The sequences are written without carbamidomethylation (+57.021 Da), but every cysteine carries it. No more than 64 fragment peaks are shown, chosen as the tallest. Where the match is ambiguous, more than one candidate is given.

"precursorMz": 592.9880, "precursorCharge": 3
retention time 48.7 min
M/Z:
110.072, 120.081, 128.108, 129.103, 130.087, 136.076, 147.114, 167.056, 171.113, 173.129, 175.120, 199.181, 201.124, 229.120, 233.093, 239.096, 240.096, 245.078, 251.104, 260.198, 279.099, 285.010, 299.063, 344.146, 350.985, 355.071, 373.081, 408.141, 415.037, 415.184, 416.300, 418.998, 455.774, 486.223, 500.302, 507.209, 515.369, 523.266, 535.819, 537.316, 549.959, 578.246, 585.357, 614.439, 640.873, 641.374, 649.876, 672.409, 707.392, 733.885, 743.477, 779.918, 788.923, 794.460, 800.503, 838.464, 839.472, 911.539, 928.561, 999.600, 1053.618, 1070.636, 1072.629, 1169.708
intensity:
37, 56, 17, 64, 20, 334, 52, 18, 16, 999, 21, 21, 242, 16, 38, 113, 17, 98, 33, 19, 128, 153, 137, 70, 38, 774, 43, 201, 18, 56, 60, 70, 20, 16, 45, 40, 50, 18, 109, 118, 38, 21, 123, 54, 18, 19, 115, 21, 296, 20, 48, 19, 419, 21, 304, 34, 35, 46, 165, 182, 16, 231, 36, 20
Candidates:
- SLYDEVAAQGEVVRKL (firm)
PTMs: none | Calculated mass: 1775.9418 Da | Protein match: Bifunctional glutamate/proline--tRNA ligase (EPRS1, P07814) | Position in protein: 825-840 | Taxon: Homo sapiens
Peaks accounted for: 173.129 is a2, 788.923 is y14^2, 136.076 is imm Y, 800.503 is y7, 707.392 is y13^2, 201.124 is b2, 1070.636 is y10, 408.141 is int. YDE, 999.600 is y9, 928.561 is y8, 279.099 is int. YD, 585.357 is y11^2, 649.876 is y12^2, 535.819 is y10^2, 245.078 is int. DE, 344.146 is int. DEV, 416.300 is y3, 415.184 is int. DEVA, 614.439 is y5, 515.369 is y4, 743.477 is y6, 911.539 is y8-17, 500.302 is y9^2, 507.209 is int. YDEV, 251.104 is int. YD-28, 455.774 is y8-18^2, 1169.708 is y11, 779.918 is y14-18^2, 641.374 is y12-18^2 isotope, 260.198 is y2, 640.873 is y12-18^2, 171.113 is int. VA, 1053.618 is y10-17, 229.120 is int. EV

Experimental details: Species of origin: Homo sapiens. The technique used to fragment the peptides was HCD.